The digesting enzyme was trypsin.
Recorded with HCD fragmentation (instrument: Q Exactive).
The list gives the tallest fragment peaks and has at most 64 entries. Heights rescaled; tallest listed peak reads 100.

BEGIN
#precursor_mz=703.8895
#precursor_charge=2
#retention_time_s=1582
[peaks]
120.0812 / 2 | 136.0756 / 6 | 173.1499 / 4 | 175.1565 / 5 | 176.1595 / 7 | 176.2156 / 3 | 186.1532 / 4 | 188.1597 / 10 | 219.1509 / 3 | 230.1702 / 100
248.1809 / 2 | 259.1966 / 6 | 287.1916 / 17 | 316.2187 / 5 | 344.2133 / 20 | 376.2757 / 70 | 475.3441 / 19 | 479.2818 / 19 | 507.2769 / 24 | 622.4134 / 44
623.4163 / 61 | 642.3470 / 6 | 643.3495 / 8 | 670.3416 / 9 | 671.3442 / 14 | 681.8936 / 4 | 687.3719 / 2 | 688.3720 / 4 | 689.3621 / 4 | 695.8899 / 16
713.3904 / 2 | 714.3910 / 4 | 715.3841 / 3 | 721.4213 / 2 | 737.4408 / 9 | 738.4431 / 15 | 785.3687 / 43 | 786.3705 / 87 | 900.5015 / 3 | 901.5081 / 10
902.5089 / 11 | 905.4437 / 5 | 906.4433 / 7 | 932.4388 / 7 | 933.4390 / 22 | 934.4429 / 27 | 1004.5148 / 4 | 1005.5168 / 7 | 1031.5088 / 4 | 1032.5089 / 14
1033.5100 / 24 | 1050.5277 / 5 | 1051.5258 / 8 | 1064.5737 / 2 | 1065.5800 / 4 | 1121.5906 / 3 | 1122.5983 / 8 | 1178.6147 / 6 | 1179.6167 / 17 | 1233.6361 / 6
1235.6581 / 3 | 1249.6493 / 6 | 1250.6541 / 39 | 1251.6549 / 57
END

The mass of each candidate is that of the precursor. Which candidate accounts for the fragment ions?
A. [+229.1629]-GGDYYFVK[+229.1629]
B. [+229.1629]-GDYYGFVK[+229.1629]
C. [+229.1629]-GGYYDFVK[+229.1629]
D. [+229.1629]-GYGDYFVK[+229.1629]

[+229.1629]-GGYYDFVK[+229.1629] (C). Matched b and y ions per candidate: 8 for A, 7 for B, 12 for C and 9 for D.

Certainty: 99%
Annotated peaks: F immonium (120.0812) | Y immonium (136.0756) | intact tag (230.1702) | a1 (259.1966) | b1 (287.1916) | a2 (316.2187) | b2 (344.2133) | y1 (376.2757) | y2 (475.3441) | a3 (479.2818) | b3 (507.2769) | y3 (622.4134) | a4 (642.3470) | b4 (670.3416) | y4 (737.4408) | b5 (785.3687) | y5 (900.5015) | b6 (932.4388) | b7 (1031.5088)